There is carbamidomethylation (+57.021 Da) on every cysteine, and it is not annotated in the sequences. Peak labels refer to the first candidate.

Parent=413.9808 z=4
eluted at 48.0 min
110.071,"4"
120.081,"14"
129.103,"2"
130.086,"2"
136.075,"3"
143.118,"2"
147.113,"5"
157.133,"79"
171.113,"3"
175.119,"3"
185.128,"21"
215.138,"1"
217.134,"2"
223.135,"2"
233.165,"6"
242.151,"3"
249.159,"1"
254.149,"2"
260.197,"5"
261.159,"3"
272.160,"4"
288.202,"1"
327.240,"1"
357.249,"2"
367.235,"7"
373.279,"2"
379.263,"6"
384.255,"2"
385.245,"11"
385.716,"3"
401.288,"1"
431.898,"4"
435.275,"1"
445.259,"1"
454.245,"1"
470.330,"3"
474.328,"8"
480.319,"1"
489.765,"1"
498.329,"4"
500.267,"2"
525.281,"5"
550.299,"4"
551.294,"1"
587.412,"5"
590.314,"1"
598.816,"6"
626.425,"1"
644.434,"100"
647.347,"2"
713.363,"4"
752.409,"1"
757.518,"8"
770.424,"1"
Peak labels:
175.12 → y1
130.09 → y3^3
445.26 → y4
223.14 → y4^2
770.42 → y7
385.72 → y7^2
454.25 → y8^2
489.77 → y9^2
525.28 → y10^2
598.82 → y11^2
647.35 → y12^2
431.90 → y12^3
261.16 → b2
752.41 → y7-H2O
233.17 → a2
110.07 → imm. H
120.08 → imm. F
Rank 1: FLVPFAAHPLDGGRR 99%
Mods: none; Molecular formula: C77H117N23O18; Calculated monoisotopic mass: 1651.8947 Da; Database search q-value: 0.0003; Organism: Mus musculus; Measured neutral mass: 1651.894 Da
Looks chimeric with: ALGITLIK, charge 2, m/z 414.78; its peaks: y1 147.11, b2 185.13, b3 242.15, y2 260.20, y3 373.28, y4 474.33, y5 587.41, y6 644.43, y7 757.52

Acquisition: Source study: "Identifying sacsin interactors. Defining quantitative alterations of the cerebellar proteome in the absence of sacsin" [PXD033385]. Organisms in this study: Homo sapiens and Mus musculus. Sample conditions: strain: C57BL/6; material: cerebellum; genotype: wild type; extract: whole tissue lysate (8 M urea); method: Orbitrap Exploris 480. The protein sample was treated with trypsin for digestion. The spectra were recorded with HCD fragmentation.